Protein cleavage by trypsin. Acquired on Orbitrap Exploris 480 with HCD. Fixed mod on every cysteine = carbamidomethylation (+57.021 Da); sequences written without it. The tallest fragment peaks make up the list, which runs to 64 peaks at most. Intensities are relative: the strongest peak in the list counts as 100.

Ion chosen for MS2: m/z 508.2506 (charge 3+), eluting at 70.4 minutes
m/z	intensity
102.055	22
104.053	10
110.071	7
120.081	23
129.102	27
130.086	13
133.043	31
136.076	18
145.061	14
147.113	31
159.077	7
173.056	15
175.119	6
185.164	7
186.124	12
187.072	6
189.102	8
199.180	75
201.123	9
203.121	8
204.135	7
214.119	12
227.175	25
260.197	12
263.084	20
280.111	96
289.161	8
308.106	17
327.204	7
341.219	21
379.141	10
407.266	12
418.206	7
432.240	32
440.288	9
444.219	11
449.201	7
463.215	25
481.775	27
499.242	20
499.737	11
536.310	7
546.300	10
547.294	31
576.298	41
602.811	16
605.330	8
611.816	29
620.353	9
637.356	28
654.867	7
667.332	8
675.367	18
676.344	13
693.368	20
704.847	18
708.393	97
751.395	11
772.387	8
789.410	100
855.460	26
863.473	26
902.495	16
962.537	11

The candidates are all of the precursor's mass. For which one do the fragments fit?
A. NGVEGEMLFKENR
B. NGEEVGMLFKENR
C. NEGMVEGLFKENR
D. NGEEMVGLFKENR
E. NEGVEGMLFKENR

D
The b and y ion matches total 7 for A, 9 for B, 9 for C, 13 for D and 7 for E.

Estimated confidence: 99%
Assignments:
| m/z | ion |
|---|---|
| 102.055 | immonium E |
| 104.053 | immonium M |
| 120.081 | immonium F |
| 175.119 | y1 |
| 289.161 | y2 |
| 418.206 | y3 |
| 432.240 | y7²⁺ |
| 481.775 | y8²⁺ |
| 546.300 | y4 |
| 547.294 | y9²⁺ |
| 602.811 | y10-H2O²⁺ |
| 611.816 | y10²⁺ |
| 667.332 | y11-H2O²⁺ |
| 676.344 | y11²⁺ |
| 693.368 | y5 |
| 704.847 | y12²⁺ |
| 863.473 | y7 |
| 962.537 | y8 |
Further peaks fit a co-eluting peptide: IINVLGSDGK/2 at m/z 508.29, with y1 147.113, y2 204.135, b2 227.175, b3 341.219, b4 440.288, y5 463.215, y6 576.298, y7 675.367, y8 789.410, y9 902.495